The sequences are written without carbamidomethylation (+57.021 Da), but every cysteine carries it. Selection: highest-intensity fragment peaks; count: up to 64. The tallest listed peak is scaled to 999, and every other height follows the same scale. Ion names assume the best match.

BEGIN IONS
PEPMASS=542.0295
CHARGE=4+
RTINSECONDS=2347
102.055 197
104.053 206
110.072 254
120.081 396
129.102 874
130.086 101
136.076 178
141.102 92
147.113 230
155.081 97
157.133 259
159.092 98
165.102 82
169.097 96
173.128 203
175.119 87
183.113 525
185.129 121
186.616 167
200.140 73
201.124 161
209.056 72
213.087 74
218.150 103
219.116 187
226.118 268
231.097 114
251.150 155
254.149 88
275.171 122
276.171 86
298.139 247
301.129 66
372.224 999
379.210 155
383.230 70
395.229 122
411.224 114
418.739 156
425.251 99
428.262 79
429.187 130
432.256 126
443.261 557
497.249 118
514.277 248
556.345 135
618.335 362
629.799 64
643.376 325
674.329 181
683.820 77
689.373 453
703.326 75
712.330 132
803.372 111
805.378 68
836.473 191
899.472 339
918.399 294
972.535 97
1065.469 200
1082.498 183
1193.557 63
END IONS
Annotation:
147.11: y1 +K
218.15: y2 +A
275.17: y3 +G
372.22: y4 +P
186.62: y4 2+
443.26: y5 +A
556.35: y6 +I
643.38: y7 +S
972.54: y10 +TEV
428.26: b4
674.33: b6 +DM
803.37: b7 +E
918.40: b8 +D
1065.47: b9 +F
1193.56: b10 +K
712.33: b12 2+ +TE
805.38: b14 2+ +VS
129.10: y1-H2O
130.09: y1-NH3
200.14: y2-H2O
201.12: y2-NH3
703.33: b12-H2O 2+
226.12: int. APG
102.06: imm E
104.05: imm M
120.08: imm F
Call: SRALDMEDFKTEVSIAPGAK
How sure: 99%
PTMs: none; Formula: C93H153N25O32S; Calculated monoisotopic mass: 2164.0834 Da; Error: +2.5 ppm; Matched intensity: 50%; Precursor neutral mass: 2164.089 Da; Order not shown by the fragments: S1-L4, D5-M6, T11-E12

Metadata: The proteins were cleaved with trypsin. Instrument: Q Exactive HF-X.